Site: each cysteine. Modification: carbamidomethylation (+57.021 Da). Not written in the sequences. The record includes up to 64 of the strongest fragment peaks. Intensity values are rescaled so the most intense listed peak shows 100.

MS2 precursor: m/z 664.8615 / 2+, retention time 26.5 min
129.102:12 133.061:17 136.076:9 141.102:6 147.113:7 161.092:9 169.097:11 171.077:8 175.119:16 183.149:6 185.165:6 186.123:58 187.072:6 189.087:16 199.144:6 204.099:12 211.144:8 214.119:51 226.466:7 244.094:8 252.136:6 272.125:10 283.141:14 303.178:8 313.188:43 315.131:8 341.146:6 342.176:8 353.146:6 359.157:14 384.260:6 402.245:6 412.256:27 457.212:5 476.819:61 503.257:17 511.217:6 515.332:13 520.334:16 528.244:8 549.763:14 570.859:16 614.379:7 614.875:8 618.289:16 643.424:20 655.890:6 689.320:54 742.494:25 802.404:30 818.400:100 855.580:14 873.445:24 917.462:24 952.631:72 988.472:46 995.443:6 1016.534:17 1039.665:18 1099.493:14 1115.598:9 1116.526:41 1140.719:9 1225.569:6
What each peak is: y1 +R (175.119), y8 (818.400), y9 +V (917.462), y10 +V (1016.534), y11 +V (1115.598), b2 +VN (214.119), b3 +V (313.188), b4 +V (412.256), a2 (186.123), a4 (384.260)
Peptide: VNVVVPGTTATDR (prob. 0.90)
Modifications: none
Calculated mass: 1327.7096 Da
Share of listed intensity explained: 30%
Bond coverage: 5 of 12
Observed mass: 1327.708 Da
Further peaks fit a co-eluting peptide: NVQDAIADAEQR/2 at m/z 665.32, with y2 (303.178), b3 (342.176), y4 (503.257), b5 (528.244), y5 (618.289), y6 (689.320), y7 (802.404), y8 (873.445), y9 (988.472), y10 (1116.526)

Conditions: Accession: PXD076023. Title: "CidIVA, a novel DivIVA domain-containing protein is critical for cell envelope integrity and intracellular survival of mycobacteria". Sample details: organism: Mycobacterium smegmatis; material: cell lysate immunoprecipitate; treatment: anti-FLAG pull-down; time: 12 h growth. The digest was prepared with trypsin. The spectra come from orbitrap, and fragmentation was by HCD.